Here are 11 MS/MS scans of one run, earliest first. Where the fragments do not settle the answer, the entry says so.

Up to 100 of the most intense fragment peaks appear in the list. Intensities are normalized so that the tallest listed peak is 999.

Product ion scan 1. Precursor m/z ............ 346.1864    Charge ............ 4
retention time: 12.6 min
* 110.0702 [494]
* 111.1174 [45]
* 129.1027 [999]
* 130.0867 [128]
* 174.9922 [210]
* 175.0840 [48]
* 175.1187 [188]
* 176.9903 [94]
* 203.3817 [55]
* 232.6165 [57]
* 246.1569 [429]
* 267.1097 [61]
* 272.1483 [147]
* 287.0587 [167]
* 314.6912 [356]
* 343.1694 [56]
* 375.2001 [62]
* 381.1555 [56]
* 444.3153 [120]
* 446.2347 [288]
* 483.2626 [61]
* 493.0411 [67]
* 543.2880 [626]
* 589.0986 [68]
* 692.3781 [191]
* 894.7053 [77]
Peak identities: 110.0702 (immonium H), 175.1187 (y1+), 246.1569 (y2+), 267.1097 (internal EH), 272.1483 (y5++), 375.2001 (y3+), 446.2347 (y4+), 543.2880 (y5+)
Peptide: KNEHTTKPAEAR (90%)
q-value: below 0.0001
Precursor neutral mass: 1380.716 Da

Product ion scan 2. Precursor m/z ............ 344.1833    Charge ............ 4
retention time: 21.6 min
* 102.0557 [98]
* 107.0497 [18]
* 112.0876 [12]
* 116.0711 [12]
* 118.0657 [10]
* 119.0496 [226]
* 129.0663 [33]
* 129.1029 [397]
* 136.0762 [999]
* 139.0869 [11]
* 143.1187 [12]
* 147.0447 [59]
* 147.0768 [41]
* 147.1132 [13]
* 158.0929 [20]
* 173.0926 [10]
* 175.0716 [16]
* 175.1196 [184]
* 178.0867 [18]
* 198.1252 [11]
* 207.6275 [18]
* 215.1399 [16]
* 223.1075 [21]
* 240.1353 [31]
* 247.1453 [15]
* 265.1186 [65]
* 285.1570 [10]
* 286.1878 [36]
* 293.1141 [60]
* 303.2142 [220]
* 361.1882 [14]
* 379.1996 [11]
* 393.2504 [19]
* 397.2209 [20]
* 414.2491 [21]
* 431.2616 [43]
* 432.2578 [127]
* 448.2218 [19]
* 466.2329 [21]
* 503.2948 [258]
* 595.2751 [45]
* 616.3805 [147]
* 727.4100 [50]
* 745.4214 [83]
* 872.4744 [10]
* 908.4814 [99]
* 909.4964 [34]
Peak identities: 102.0557 (immonium E), 112.0876 (immonium R-NH3), 136.0762 (immonium Y), 147.0768 (internal SS-CO), 158.0929 (y1-NH3+), 175.0716 (internal SS), 175.1196 (y1+), 207.6275 (y3-H2O++), 223.1075 (a2+), 265.1186 (internal YE-CO), 286.1878 (y2-NH3+), 293.1141 (internal YE), 303.2142 (y2+), 361.1882 (internal SKY-H2O), 379.1996 (internal SKY), 414.2491 (y3-H2O+), 432.2578 (y3+), 448.2218 (b4-H2O+), 466.2329 (b4+), 503.2948 (y4+), 616.3805 (y5+), 727.4100 (y6-H2O+), 745.4214 (y6+), 908.4814 (y7+)
Peptide: YSSKYELAEKR (99%)
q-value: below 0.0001
Precursor neutral mass: 1372.704 Da

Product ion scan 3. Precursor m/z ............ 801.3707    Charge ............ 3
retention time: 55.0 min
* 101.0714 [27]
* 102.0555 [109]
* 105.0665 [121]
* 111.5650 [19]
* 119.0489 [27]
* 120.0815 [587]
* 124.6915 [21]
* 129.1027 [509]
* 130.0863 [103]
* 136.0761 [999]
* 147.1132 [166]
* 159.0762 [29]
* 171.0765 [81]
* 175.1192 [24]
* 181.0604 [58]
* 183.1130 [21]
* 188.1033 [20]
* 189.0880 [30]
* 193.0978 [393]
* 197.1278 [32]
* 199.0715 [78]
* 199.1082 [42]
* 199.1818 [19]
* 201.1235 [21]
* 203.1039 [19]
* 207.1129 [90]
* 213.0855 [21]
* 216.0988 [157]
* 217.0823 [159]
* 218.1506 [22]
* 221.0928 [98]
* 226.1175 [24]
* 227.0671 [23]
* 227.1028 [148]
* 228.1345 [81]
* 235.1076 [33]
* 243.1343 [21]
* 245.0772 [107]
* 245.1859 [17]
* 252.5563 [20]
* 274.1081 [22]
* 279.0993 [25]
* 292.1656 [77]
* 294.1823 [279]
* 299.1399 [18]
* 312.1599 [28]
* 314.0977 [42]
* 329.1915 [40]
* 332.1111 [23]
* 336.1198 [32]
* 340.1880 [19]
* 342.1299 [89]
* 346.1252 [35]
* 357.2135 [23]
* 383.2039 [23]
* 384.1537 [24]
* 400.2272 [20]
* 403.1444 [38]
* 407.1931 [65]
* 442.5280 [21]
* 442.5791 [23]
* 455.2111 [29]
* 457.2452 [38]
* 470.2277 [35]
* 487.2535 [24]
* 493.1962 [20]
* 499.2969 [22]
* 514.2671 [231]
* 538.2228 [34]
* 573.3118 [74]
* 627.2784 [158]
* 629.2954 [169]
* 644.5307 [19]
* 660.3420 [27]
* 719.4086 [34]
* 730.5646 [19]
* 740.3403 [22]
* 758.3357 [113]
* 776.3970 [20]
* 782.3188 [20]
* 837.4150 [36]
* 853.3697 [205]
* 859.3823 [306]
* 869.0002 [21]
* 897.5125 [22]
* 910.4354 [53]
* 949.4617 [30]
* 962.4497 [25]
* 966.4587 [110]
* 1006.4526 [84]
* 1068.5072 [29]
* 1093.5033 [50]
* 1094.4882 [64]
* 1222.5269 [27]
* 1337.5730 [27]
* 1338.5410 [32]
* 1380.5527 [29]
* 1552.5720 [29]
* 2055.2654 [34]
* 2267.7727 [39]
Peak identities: 102.0555 (immonium E), 120.0815 (immonium F), 136.0761 (immonium Y), 175.1192 (y1+), 312.1599 (b5++), 329.1915 (y3+), 493.1962 (b4-NH3+), 573.3118 (y5+), 660.3420 (y6+), 837.4150 (b7+), 910.4354 (y8+)
Peptide: KHEDLDVYDYDVSYSPFPGR (90%)
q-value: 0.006
Precursor neutral mass: 2401.090 Da
Looks chimeric with: GYYKDPELTDESFTEDGYFK, 3+, precursor 802.02. Ions: 147.1132 (y1+), 221.0928 (b2+), 294.1823 (y2+), 384.1537 (b3+), 457.2452 (y3+), 514.2671 (y4+), 627.2784 (b5+), 758.3357 (y6+), 853.3697 (b7+), 859.3823 (y7+), 966.4587 (b8+), 1006.4526 (y8+), 1222.5269 (y10+)

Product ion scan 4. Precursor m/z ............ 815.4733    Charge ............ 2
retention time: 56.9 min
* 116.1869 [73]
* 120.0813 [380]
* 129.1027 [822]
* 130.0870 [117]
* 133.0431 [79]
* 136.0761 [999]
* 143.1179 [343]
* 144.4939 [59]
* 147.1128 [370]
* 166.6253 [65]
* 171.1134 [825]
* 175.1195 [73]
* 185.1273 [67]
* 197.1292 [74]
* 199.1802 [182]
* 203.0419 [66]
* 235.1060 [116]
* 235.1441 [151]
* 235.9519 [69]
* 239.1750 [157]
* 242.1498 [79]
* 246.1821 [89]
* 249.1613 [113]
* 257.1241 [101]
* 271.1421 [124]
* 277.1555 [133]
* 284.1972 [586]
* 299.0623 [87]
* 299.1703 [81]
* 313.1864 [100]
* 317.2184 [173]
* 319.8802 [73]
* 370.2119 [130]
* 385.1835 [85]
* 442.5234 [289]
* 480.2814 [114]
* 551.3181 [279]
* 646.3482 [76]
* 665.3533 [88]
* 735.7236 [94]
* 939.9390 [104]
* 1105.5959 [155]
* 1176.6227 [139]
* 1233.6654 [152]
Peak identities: 129.1027 (y1-H2O+), 130.0870 (y1-NH3+), 136.0761 (immonium Y), 143.1179 (a2+), 147.1128 (y1+), 171.1134 (b2+), 185.1273 (internal AI), 235.1060 (internal AY), 242.1498 (internal IGA), 246.1821 (y2+), 257.1241 (internal AGGA), 271.1421 (internal AAQ), 284.1972 (b3+), 299.1703 (internal QAV), 317.2184 (y3+), 480.2814 (y4+), 551.3181 (y5+), 665.3533 (y15-NH3++), 1105.5959 (y12+), 1176.6227 (y13+), 1233.6654 (y14+)
Peptide: VAIIGAGGAAQAVAYAVK (99%)
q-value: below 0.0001
Precursor neutral mass: 1628.932 Da

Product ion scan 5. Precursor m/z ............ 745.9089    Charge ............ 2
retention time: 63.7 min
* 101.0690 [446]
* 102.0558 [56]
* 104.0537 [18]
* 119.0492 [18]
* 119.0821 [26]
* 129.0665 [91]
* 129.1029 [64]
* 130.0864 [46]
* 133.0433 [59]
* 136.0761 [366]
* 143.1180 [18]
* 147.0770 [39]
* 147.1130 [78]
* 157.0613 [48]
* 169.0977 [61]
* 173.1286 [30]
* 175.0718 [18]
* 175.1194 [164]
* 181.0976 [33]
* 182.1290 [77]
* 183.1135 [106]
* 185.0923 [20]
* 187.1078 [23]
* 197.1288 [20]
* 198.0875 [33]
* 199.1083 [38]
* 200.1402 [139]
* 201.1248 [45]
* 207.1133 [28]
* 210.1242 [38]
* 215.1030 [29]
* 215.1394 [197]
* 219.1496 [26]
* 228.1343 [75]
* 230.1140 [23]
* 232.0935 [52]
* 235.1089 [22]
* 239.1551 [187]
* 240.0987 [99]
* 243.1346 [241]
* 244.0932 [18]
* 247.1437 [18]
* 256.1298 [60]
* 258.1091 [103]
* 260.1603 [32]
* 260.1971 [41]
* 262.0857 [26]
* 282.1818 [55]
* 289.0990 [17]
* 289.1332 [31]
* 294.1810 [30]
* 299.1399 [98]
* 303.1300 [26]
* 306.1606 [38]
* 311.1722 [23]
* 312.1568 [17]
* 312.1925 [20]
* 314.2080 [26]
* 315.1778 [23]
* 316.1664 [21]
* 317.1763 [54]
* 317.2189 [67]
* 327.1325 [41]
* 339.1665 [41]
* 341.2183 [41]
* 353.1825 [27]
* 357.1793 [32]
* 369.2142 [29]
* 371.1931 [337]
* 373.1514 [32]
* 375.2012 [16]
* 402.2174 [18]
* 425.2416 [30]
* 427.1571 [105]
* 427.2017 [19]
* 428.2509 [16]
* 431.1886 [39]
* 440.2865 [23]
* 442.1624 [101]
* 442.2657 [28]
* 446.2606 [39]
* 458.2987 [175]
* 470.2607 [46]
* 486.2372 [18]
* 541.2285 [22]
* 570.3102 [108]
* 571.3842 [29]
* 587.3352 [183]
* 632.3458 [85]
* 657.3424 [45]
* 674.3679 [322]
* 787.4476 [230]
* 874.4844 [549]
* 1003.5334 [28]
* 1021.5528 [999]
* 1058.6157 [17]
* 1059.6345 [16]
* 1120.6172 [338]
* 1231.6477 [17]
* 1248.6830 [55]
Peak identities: 102.0558 (immonium E), 104.0537 (immonium M), 169.0977 (internal PA), 173.1286 (internal SI-CO), 175.1194 (y1+), 183.1135 (internal SI-H2O), 185.0923 (internal SP), 200.1402 (internal QV-CO), 201.1248 (internal SI), 207.1133 (internal FS-CO), 215.1394 (a2+), 219.1496 (internal VF-CO), 228.1343 (internal QV), 230.1140 (internal EQ-CO), 235.1089 (internal FS), 240.0987 (internal EQ-H2O), 243.1346 (b2+), 247.1437 (internal VF), 256.1298 (internal SPA), 258.1091 (internal EQ), 282.1818 (internal PAL), 289.1332 (y2-NH3+), 306.1606 (y2+), 339.1665 (internal EQV-H2O), 353.1825 (b3-H2O+), 357.1793 (internal EQV), 369.2142 (internal ISPA), 371.1931 (b3+), 375.2012 (internal QVF), 402.2174 (y3-NH3+), 442.2657 (a4+), 470.2607 (b4+), 570.3102 (y5-NH3+), 587.3352 (y5+), 657.3424 (y6-NH3+), 674.3679 (y6+), 787.4476 (y7+), 874.4844 (y8+), 1003.5334 (y9-H2O+), 1021.5528 (y9+), 1120.6172 (y10+), 1231.6477 (y11-NH3+), 1248.6830 (y11+)
Peptide: LEQVFSISPALMR (99%)
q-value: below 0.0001
Precursor neutral mass: 1489.803 Da
Looks chimeric with: SSGAQSLLLWEGIK, 2+, precursor 744.91. Ions: 147.1130 (y1+), 175.0718 (b2+), 232.0935 (b3+), 260.1971 (y2+), 303.1300 (b4+), 317.2189 (y3+), 431.1886 (b5+), 446.2606 (y4+), 632.3458 (y5+)

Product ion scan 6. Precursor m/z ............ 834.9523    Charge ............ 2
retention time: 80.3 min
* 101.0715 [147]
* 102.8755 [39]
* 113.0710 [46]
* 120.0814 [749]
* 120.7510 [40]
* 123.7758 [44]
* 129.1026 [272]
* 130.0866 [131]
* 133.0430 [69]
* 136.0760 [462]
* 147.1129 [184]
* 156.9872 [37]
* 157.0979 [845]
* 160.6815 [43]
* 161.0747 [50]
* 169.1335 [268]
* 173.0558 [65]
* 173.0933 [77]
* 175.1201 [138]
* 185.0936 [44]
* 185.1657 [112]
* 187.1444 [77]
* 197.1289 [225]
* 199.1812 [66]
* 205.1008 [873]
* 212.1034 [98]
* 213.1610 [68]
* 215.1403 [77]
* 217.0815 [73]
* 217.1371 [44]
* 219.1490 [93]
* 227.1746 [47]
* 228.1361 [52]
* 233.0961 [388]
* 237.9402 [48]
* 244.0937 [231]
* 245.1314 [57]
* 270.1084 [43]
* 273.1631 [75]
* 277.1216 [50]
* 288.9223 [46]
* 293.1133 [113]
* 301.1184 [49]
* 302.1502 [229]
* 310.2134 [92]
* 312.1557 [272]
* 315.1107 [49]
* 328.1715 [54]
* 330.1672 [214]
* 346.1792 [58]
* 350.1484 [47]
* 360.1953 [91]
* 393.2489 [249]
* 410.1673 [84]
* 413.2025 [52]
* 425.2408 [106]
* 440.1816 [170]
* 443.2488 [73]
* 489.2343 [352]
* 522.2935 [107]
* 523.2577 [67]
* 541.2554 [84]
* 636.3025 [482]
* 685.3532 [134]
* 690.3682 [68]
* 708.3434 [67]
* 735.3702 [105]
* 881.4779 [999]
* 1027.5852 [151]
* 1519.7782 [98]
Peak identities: 120.0814 (immonium F), 129.1026 (y1-H2O+), 130.0866 (y1-NH3+), 136.0760 (immonium Y), 147.1129 (y1+), 205.1008 (a2+), 233.0961 (b2+), 310.2134 (internal IPV), 312.1557 (internal LDT-H2O), 328.1715 (b3-H2O+), 330.1672 (internal LDT), 346.1792 (b3+), 393.2489 (y3+), 440.1816 (internal YEF), 443.2488 (internal LDTL), 489.2343 (internal PVYE), 522.2935 (y4+), 636.3025 (internal PVYEF), 685.3532 (y5+), 735.3702 (internal PVYEFV), 881.4779 (y7+)
Peptide: TMLDTLIPVYEFVK (99%)
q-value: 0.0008
Precursor neutral mass: 1667.890 Da

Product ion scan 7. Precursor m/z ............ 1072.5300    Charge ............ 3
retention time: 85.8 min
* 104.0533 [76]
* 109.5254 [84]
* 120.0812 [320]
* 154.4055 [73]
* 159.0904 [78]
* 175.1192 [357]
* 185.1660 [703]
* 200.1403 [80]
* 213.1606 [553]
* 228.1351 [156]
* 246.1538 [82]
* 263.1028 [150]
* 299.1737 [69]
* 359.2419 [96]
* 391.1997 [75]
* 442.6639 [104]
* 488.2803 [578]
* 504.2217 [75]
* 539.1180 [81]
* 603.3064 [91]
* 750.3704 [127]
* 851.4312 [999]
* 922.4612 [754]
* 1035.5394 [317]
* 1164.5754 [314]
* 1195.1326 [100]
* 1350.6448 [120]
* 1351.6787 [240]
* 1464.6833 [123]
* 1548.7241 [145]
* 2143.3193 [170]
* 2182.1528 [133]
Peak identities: 104.0533 (immonium M), 120.0812 (immonium F), 175.1192 (y1+), 185.1660 (a2+), 200.1403 (internal LN-CO), 213.1606 (b2+), 228.1351 (internal LN), 246.1538 (y2+), 263.1028 (internal FD), 359.2419 (y3+), 488.2803 (y4+), 603.3064 (y5+), 750.3704 (y6+), 851.4312 (y7+), 922.4612 (y8+), 1035.5394 (y9+), 1164.5754 (b11+), 1350.6448 (y12+), 1464.6833 (y13+)
Peptide: VIFDM[Oxidation]TGVTALNIASAMNGEELATFDELAR (50%); alternatively VIFDMTGVTALNIASAM[Oxidation]NGEELATFDELAR (40%)
The doubt is over which residue is modified.
Precursor neutral mass: 3214.568 Da

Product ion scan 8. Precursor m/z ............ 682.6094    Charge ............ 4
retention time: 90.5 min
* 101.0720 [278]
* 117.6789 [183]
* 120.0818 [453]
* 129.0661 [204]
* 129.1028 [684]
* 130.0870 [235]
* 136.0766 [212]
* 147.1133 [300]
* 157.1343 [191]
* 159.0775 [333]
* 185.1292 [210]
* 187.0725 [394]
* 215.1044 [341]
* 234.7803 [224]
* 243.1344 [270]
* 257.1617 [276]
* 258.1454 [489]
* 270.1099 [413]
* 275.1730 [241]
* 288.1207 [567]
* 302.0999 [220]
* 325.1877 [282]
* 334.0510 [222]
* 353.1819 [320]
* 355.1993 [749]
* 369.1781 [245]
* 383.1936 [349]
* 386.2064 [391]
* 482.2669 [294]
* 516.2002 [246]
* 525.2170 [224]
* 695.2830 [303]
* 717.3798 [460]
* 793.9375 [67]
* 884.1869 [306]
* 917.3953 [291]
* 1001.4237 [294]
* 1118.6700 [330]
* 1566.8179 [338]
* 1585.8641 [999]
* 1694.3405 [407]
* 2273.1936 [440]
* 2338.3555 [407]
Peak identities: 101.0720 (immonium Q), 129.1028 (y1-H2O+), 130.0870 (y1-NH3+), 147.1133 (y1+), 159.0775 (a2+), 187.0725 (b2+), 257.1617 (y2-H2O+), 258.1454 (y2-NH3+), 270.1099 (b3-H2O+), 275.1730 (y2+), 288.1207 (b3+), 302.0999 (internal DAD), 383.1936 (b4-H2O+), 386.2064 (y3-H2O+), 482.2669 (b5-H2O+), 717.3798 (y6+), 1585.8641 (y14+)
Peptide: EGTIVDADDLINSLRDVALAEIEQK (90%)
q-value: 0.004
Precursor neutral mass: 2726.408 Da

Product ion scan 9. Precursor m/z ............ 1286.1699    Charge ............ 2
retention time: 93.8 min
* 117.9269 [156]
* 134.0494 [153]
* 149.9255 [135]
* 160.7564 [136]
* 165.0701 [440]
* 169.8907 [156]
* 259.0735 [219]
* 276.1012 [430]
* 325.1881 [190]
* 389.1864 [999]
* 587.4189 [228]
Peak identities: 259.0735 (b2-NH3+), 276.1012 (b2+), 325.1881 (b3-CH4SO+), 389.1864 (b3+), 587.4189 (y5+)
Peptide: M[Oxidation]QLINGNQMGELFTDYILLTLK (60%)
Precursor neutral mass: 2570.325 Da

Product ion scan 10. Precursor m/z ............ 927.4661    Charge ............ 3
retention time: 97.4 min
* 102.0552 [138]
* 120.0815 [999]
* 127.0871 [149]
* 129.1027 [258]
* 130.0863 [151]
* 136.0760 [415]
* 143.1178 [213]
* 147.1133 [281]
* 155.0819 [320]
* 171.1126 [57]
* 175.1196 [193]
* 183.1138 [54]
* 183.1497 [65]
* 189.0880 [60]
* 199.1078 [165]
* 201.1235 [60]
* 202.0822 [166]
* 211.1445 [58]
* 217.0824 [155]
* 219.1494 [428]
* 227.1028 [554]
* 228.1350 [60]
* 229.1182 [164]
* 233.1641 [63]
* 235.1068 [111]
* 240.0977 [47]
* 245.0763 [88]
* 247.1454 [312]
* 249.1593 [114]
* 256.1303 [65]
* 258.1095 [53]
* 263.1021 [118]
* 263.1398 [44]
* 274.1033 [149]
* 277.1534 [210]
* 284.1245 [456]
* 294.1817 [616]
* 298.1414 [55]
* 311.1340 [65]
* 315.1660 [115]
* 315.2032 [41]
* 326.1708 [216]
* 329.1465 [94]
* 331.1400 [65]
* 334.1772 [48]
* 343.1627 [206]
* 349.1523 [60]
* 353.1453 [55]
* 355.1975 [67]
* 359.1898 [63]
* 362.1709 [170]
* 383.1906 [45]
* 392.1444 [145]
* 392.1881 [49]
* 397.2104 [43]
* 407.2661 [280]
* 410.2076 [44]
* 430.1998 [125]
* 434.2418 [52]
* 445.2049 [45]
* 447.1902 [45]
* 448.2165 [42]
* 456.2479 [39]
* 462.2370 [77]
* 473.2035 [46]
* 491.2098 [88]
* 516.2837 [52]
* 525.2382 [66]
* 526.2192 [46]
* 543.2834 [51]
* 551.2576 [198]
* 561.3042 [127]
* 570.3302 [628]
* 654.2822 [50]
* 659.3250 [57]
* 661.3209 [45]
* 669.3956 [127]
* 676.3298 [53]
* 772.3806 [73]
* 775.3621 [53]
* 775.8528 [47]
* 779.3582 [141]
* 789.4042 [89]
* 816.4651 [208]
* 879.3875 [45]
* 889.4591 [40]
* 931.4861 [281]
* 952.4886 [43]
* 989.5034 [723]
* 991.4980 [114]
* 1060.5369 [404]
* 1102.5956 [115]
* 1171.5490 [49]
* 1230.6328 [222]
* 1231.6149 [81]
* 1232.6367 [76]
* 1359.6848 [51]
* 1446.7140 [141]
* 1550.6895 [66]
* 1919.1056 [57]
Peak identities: 102.0552 (immonium E), 120.0815 (immonium F), 127.0871 (internal GP-CO), 129.1027 (y1-H2O+), 130.0863 (y1-NH3+), 136.0760 (immonium Y), 143.1178 (internal GI-CO), 147.1133 (y1+), 155.0819 (internal GP), 171.1126 (internal GI), 189.0880 (internal SE-CO), 199.1078 (internal PE-CO), 201.1235 (internal ID-CO), 202.0822 (internal SN), 217.0824 (internal SE), 219.1494 (a2+), 227.1028 (internal PE), 228.1350 (internal NI), 229.1182 (internal ID), 235.1068 (internal FS), 245.0763 (internal ED), 247.1454 (b2+), 263.1021 (internal DF), 263.1398 (internal VY), 274.1033 (internal SEG), 277.1534 (y2-NH3+), 284.1245 (internal GPE), 294.1817 (y2+), 315.1660 (internal SNI), 326.1708 (internal PEV), 331.1400 (internal FSN-H2O), 334.1772 (b3+), 343.1627 (internal NID), 349.1523 (internal FSN), 362.1709 (internal DFV), 383.1906 (internal GPEV), 392.1444 (internal EDF), 407.2661 (y3+), 410.2076 (internal FVY), 447.1902 (internal YGPE), 448.2165 (b4+), 456.2479 (internal NIDL), 462.2370 (internal FSNI), 525.2382 (internal DFVY), 561.3042 (b5+), 570.3302 (y4+), 669.3956 (y5+), 676.3298 (b6+), 772.3806 (b7-NH3+), 816.4651 (y6+), 931.4861 (y7+), 952.4886 (b8+), 991.4980 (b9-H2O+), 1060.5369 (y8+), 1230.6328 (y10+), 1359.6848 (y11+), 1446.7140 (y12+)
Peptide: VFSNIDLYGPEVSEGIEDFVYLFK (99%)
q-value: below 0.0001
Precursor neutral mass: 2779.376 Da

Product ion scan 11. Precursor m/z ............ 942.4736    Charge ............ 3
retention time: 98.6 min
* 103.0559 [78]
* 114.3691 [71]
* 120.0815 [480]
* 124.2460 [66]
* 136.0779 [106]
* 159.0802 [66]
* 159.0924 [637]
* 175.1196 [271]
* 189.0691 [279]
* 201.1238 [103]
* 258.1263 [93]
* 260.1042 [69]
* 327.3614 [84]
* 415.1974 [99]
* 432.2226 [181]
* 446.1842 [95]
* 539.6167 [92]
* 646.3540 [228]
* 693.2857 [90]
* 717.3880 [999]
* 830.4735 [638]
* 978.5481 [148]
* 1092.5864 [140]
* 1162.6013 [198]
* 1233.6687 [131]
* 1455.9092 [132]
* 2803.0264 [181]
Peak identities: 120.0815 (immonium F), 159.0924 (immonium W), 175.1196 (y1+), 189.0691 (b2+), 260.1042 (b3+), 415.1974 (y3-NH3+), 432.2226 (y3+), 446.1842 (b4+), 646.3540 (y5+), 717.3880 (y6+), 830.4735 (y7+), 1162.6013 (y10+), 1233.6687 (y11+)
Peptide: GMAWLDTGTFNGLLDAANFIATIQER (90%)
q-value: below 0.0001
Precursor neutral mass: 2824.399 Da

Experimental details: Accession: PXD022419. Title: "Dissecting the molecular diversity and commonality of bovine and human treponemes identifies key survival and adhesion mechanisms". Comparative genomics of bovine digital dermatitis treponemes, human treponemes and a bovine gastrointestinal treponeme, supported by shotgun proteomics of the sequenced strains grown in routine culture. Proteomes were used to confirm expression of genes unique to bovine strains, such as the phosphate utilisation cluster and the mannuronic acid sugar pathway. The sample: material: cell pellet. Peptides were produced with trypsin as the protease. Run on Q Exactive.